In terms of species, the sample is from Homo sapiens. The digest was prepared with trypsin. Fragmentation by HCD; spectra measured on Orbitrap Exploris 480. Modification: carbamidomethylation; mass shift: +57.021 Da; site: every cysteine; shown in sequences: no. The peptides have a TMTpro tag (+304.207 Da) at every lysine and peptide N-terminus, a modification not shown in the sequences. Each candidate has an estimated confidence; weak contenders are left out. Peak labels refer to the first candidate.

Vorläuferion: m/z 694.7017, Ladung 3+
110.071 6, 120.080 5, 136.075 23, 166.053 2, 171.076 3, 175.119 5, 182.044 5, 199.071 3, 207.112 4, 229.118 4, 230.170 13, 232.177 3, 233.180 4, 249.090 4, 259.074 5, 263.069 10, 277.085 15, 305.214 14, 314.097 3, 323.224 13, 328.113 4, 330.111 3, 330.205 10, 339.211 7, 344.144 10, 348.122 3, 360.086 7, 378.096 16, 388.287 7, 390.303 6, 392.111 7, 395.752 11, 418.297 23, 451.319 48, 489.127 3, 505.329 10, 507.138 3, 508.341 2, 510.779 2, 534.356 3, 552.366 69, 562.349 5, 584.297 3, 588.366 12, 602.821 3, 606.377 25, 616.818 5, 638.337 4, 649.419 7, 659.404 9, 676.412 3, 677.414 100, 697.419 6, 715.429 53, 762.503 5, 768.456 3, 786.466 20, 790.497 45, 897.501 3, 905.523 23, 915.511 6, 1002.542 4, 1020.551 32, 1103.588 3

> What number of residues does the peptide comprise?
13 amino acid residues.

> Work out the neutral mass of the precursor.
Subtract 1.00728 from the m/z and multiply the result by 3: 2081.083 Da.

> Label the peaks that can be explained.
451.319: y1; 552.366: y2; 715.429: y3; 786.466: y4; 915.511: y5; 418.297: b1; 505.329: b2; 606.377: b3; 677.414: b4; 790.497: b5; 905.523: b6; 1020.551: b7; 534.356: y2-H2O; 697.419: y3-H2O; 768.456: y4-H2O; 897.501: y5-H2O; 588.366: b3-H2O; 659.404: b4-H2O; 1002.542: b7-H2O; 1103.588: b8-CH4SO; 390.303: a1; 649.419: a4; 762.503: a5; 229.118: int ID; 249.090: int M[+15.9949]E-CO; 259.074: int M[+15.9949]E-H2O; 263.069: int DM[+15.9949]; 277.085: int M[+15.9949]E; 330.111: int M[+15.9949]EA-H2O; 344.144: int IDD; 348.122: int M[+15.9949]EA; 378.096: int DDM[+15.9949]; 392.111: int DM[+15.9949]E; 507.138: int DDM[+15.9949]E; 136.075: Y immonium; 305.214: cleaved tag

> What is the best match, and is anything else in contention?
#1 ISTAIDDM[+15.9949]EAYTK: very strong